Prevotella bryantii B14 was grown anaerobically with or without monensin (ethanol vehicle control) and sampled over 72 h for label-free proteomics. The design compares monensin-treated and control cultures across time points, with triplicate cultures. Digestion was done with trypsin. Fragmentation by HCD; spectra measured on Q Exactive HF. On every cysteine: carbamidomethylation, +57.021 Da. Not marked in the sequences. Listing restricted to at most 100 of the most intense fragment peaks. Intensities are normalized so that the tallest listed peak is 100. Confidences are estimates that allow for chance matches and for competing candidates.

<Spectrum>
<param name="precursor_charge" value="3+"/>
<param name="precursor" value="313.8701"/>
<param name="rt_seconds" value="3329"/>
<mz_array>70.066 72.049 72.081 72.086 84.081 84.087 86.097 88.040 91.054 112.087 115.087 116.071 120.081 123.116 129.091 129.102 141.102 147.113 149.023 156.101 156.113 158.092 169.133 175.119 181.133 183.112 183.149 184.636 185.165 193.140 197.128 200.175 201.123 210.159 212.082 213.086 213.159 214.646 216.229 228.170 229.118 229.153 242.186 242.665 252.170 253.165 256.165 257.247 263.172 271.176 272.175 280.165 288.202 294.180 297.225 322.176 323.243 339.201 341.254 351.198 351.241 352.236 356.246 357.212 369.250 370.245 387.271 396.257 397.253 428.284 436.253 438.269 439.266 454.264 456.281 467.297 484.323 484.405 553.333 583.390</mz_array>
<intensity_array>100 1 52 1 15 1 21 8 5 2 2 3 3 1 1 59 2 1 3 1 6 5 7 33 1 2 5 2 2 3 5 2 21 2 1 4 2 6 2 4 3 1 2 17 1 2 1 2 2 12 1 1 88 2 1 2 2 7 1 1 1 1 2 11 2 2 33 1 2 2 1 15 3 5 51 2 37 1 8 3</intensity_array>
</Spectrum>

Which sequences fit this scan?
DLKVPVLR (very high)

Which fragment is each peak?
P immonium (70.066) | V immonium (72.081) | K-NH3 immonium (84.081) | L/I immonium (86.097) | a1 (88.040) | R-NH3 immonium (112.087) | y1-NH3 (158.092) | internal VP-CO (169.133) | y1 (175.119) | internal VL-CO (185.165) | internal VP (197.128) | internal KV-CO (200.175) | a2 (201.123) | internal VL (213.159) | internal KV (228.170) | b2 (229.118) | internal LK (242.186) | y4(2+) (242.665) | y2-NH3 (271.176) | y2 (288.202) | b3-H2O (339.201) | internal LKV (341.254) | y6(2+) (356.246) | b3 (357.212) | y3-NH3 (370.245) | y3 (387.271) | a4 (428.284) | b4-H2O (438.269) | b4 (456.281) | y4-NH3 (467.297) | y4 (484.323) | b5 (553.333) | y5 (583.390)

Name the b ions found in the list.
b2, b3, b4 and b5.

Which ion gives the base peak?
m/z 70.066 is due to P immonium, that is, the immonium ion of proline.

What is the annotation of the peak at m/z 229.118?
The peak at m/z 229.118 is assigned to b2, which represents the first 2 residues (DL), charge 1+.

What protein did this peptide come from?
non-reducing end alpha-L-arabinofuranosidase (PBR_2547, D8DYQ2), residues 80 to 87.